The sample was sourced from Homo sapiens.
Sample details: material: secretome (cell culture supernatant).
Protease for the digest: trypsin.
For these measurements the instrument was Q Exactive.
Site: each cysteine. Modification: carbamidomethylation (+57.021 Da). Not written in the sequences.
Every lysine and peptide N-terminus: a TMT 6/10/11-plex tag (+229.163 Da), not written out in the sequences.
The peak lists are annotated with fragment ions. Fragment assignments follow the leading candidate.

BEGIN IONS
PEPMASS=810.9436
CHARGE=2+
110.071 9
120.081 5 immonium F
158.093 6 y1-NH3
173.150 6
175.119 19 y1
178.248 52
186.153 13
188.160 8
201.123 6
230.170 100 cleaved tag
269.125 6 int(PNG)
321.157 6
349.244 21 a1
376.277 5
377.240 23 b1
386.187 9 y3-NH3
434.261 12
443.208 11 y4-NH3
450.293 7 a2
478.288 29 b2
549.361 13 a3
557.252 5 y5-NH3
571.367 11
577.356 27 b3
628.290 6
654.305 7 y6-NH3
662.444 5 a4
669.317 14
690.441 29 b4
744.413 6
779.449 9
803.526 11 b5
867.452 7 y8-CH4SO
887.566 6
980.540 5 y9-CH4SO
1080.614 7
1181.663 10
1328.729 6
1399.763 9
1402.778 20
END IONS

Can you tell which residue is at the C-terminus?
Arginine (R)

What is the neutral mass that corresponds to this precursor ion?
Applying (m/z − 1.00728) × 2 yields 1619.873 Da.

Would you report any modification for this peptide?
Yes: oxidation on M6.

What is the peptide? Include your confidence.
FTVLLM[+15.9949]PNGPMR (confidence 99%)

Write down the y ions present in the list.
y1.

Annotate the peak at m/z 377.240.
You are looking at b1 at m/z 377.240, which corresponds to the first residue (F), charge 1+.

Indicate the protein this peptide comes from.
Proliferation-associated protein 2G4 (PA2G4, Q9UQ80), residues 321 to 332.